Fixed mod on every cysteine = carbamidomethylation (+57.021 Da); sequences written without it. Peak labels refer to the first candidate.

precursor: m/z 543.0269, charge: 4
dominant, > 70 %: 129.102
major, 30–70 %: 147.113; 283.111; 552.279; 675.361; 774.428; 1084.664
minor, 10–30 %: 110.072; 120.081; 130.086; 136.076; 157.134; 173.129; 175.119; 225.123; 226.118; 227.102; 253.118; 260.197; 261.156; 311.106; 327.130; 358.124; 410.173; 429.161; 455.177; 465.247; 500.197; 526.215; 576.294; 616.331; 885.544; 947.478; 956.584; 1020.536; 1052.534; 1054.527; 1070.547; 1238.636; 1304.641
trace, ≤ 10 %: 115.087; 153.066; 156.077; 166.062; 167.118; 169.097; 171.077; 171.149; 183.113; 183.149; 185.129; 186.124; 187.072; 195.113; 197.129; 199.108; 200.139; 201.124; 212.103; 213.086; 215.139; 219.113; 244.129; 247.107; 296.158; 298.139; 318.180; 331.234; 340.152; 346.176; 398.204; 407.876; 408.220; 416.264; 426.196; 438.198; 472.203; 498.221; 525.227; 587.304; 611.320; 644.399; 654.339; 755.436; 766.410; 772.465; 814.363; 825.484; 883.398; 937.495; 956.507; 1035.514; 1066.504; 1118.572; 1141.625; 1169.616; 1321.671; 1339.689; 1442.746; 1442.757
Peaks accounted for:
immonium F: 120.08
y1-H2O: 129.10
y1-NH3: 130.09
y1: 147.11
b2-NH3: 169.10
b2: 186.12
y2-NH3: 244.13
y2: 261.16
b3-NH3: 298.14
internal PDN: 327.13
b4-H2O: 398.20
y3: 408.22
internal PDNV: 426.20
y4: 465.25
y5: 552.28
b6: 616.33
y7: 766.41
b9: 956.51
b10-H2O: 1052.53
b10: 1070.55
a11: 1141.63
b11: 1169.62
b12-H2O: 1238.64
b13-CH4SO: 1339.69
Best candidate: KGETTVKPDNVSM[Oxidation]ITSGFNK - 0.99
Calculated monoisotopic mass: 2168.0783 Da | Precursor mass error: +0.1 ppm | From protein: Activator of 90 kDa heat shock protein ATPase homolog 1 (LOC118276243, A0A2H1WIS9) | Organism: Spodoptera frugiperda | Precursor neutral mass: 2168.078 Da

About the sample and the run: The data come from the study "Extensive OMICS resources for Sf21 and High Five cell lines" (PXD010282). The study's record names Spodoptera frugiperda and Trichoplusia ni. Sample conditions: strain: Sf21; material: cells; extract: tryptic peptides, high pH reversed-phase prefractionated; method: MaxQuant Andromeda peak list, HCD FTMS. enzyme=trypsin. Note that fragments of known charge are reported as if singly charged.